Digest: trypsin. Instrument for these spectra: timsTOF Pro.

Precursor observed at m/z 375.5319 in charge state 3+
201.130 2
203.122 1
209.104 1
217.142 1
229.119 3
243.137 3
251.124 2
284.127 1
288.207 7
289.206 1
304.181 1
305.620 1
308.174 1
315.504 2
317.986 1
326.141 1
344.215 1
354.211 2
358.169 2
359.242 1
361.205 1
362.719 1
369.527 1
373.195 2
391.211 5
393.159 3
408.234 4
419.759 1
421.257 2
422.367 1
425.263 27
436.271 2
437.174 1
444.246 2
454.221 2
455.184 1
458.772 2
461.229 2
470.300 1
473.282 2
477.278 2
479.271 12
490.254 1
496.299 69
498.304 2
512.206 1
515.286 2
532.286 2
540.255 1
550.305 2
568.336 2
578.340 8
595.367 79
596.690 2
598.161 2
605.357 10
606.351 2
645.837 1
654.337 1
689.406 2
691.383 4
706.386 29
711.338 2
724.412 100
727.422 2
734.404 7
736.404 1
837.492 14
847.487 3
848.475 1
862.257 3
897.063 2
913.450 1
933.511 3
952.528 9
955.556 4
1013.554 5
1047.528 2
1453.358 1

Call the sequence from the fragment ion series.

A neutral mass of 1123.574 Da follows from the precursor at m/z 375.5319 with charge 3+.

From a start of water plus a proton (19.018), the y ions read from the C-terminal end:
y2 288.207: +269.189 = maybe L/I + R; order not shown
y3 425.263: +137.056 = H
y4 496.299: +71.036 = A
y5 595.367: +99.068 = V
y6 724.412: +129.045 = E
y7 837.492: +113.080 = L/I
y8 952.528: +115.036 = D
The whole peptide (MH+) lies 172.05 above the last y ion, matching maybe D + G; order not shown

These steps get as far as [gap 172.05]DLEVAH[gap 269.189], leaving the gaps open. L = Leu or Ile.

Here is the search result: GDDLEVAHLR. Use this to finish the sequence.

- GD: calculated 172.048, observed 172.05
- LR: calculated 269.185, observed 269.189
The peptide's calculated mass is 1123.562 Da.

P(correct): 99%
Peak assignments: 209.104: int. AH, 229.119: int. DL, 243.137: int. LE, 288.207: y2+, 308.174: int. VAH, 369.527: parent-H2O+++, 408.234: y3-NH3+, 421.257: int. VAHL, 425.263: y3+, 479.271: y4-NH3+, 496.299: y4+, 512.206: b5-H2O+, 578.340: y5-NH3+, 595.367: y5+, 706.386: y6-H2O+, 724.412: y6+, 837.492: y7+, 952.528: y8+